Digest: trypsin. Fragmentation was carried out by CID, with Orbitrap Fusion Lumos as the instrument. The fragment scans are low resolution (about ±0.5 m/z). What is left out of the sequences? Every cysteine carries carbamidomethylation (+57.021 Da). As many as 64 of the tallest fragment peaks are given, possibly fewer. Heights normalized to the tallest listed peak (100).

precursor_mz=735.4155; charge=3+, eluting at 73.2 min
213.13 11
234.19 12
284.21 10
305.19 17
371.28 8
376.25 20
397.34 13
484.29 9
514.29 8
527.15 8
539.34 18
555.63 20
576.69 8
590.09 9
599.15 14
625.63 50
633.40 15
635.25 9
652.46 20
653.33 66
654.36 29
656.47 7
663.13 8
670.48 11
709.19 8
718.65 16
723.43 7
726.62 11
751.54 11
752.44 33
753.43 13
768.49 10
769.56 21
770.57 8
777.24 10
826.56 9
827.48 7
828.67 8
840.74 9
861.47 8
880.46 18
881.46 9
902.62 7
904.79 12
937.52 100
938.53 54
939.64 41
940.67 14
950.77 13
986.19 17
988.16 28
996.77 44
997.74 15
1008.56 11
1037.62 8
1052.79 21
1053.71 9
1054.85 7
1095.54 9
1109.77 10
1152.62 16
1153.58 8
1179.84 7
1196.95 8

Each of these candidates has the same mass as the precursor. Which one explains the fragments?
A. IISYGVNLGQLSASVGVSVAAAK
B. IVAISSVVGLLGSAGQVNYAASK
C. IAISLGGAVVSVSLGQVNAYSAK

Answer: B

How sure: 99%
Ions assigned:
ion	m/z
y9	937.52
y6	653.33
y9 iso1	938.53
b14-18^2	625.63
y21^2	996.77
y7	752.44
y6 iso1	654.36
b8	769.56
b11	1052.79
b12^2	555.63
y4	376.25
b7-18	652.46
y8	880.46
y5	539.34
b21^2	986.19
y3	305.19
y15^2	718.65
y12	1152.62
y13^2	633.40
b13^2	599.15
y7 iso1	753.43
b20^2	950.77
b4	397.34
y19^2	904.79
y2	234.19
b7	670.48
y10	1008.56
b8-18	751.54
b2	213.13
b3	284.21
b12	1109.77
b13-18^2	590.09
b5	484.29
b11 iso1	1053.71
y11	1095.54
y8 iso1	881.46
b9	826.56
b11^2	527.15
y12 iso1	1153.58
b8 iso1	770.57
b15^2	663.13
y12^2	576.69